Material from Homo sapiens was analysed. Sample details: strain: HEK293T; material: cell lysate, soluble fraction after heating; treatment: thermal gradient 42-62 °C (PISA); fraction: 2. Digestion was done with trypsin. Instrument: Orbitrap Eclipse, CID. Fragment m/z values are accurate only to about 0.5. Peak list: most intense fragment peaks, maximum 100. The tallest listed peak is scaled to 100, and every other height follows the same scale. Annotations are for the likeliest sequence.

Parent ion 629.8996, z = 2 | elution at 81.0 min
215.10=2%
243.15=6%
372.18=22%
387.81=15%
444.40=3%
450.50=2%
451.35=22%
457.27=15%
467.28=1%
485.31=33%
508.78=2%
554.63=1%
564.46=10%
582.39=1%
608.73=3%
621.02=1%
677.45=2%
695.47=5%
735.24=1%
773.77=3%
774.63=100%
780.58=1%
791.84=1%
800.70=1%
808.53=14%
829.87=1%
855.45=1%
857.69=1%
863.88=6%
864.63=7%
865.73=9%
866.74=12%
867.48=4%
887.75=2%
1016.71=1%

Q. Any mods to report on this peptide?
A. Yes. Modification(s): a TMTpro tag on K8.

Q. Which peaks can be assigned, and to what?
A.
451.35,y1 +K[TMTpro]
564.46,y2 +I
774.63,y4 +PL
387.81,y4^2
444.40,y5^2 +I
508.78,y6^2 +E
243.15,b2 +LE
372.18,b3 +E
485.31,b4 +I
582.39,b5 +P
695.47,b6 +L
808.53,b7 +I
467.28,b4-H2O
215.10,a2
457.27,a4

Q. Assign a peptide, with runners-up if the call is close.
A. LEEIPLIK[TMTpro]
How sure: almost certain